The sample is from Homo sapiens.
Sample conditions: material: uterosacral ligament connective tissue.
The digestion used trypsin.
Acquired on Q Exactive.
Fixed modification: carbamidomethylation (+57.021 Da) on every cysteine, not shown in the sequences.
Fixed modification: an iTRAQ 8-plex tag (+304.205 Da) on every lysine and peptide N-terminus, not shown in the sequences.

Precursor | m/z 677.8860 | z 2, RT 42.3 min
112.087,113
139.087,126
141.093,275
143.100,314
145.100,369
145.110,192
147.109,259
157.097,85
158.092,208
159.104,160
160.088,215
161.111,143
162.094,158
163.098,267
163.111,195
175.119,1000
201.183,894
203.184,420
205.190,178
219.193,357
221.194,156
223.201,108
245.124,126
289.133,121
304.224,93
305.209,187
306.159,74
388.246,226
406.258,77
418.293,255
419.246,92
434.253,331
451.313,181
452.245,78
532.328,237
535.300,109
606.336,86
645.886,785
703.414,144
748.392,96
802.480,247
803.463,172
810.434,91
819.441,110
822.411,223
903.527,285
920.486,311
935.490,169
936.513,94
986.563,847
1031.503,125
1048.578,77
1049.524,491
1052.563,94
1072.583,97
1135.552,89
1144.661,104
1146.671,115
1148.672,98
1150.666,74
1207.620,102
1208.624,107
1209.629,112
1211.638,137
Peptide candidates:
  M[Oxidation]TVTNLLSR, confident, 99%
Molecular formula: C50[13C]7H103N16[15N]O18S; Theoretical neutral mass: 1353.7593 Da; Intensity explained: 23%; Source protein: Leiomodin-1 (LMOD1, P29536); Measured neutral mass: 1353.757 Da
Fragment assignments:
175.119: y1
645.886: precursor-CH4SO²⁺
903.527: y8
802.480: y7
158.092: y1-NH3
803.463: b5-CH4SO
703.414: y6
245.124: y2-NH3
112.087: Imm-R-NH3
452.245: b1
Probably mixed in: ETASELLMR, 2+, precursor 677.37. Ions: y2 306.159, y3 419.246, y4 532.328, b2 535.300, b3 606.336, y7 819.441, b5 822.411, y8 920.486, b7 1048.578